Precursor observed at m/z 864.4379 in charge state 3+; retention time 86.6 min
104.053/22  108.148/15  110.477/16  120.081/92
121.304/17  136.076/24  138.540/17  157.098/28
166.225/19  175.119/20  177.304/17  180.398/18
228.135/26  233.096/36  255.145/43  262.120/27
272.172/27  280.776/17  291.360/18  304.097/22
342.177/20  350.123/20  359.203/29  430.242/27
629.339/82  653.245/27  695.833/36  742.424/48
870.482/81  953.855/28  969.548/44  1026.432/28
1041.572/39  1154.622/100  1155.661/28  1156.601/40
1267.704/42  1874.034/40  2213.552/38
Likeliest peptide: TMMM(ox)AAIESATGIINAVQIAQASPR, medium, 65% or TMM(ox)MAAIESATGIINAVQIAQASPR, very low, 30%
Protein match: Citrate lyase subunit beta (citE, A0A0B7GXI8)
Measured neutral mass: 2590.292 Da
Peak labels (best match): y1 (175.119), y2 (272.172), y3 (359.203), y4 (430.242), y6 (629.339), y7 (742.424), y8 (870.482), y9 (969.548), y11 (1154.622), y12 (1267.704), b2 (233.096), b6 (653.245), y2-NH3 (255.145), y3-NH3 (342.177), IN internal (228.135), MM(ox)A internal (350.123), immonium M (104.053)

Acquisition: Sample conditions: material: cell pellet. Proteins were cut into peptides with trypsin. Data were collected on Q Exactive.